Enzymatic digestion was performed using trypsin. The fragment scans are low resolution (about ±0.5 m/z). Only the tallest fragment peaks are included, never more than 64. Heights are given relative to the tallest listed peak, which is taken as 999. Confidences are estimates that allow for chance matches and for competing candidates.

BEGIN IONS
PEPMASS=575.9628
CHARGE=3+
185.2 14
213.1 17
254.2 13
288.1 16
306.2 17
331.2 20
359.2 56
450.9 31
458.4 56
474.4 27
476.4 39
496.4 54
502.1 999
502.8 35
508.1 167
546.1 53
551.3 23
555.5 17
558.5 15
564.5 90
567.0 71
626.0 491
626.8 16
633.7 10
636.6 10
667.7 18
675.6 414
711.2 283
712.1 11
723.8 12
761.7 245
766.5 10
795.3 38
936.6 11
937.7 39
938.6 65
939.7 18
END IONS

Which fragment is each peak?
546.1 y(9)^2+
626.0 y(10)^2+
675.6 y(11)^2+
450.9 y(11)^3+
711.2 y(12)^2+
474.4 y(12)^3+
761.7 y(13)^2+
508.1 y(13)^3+
476.4 b(5)
502.1 y(13)-H2O^3+
359.2 b(4)-H2O
458.4 b(5)-H2O

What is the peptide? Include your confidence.
GFTAVC(+57.02)NPLVNSYKR (confidence 99%)

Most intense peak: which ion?
The peak at m/z 502.1 is the ion y(13)-H2O^3+, which here means the last 13 residues (TAVCNPLVNSYKR), charge 3+ after loss of water.

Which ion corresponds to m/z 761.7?
The peak at m/z 761.7 comes from y(13)^2+, that is, the last 13 residues (TAVCNPLVNSYKR), charge 2+.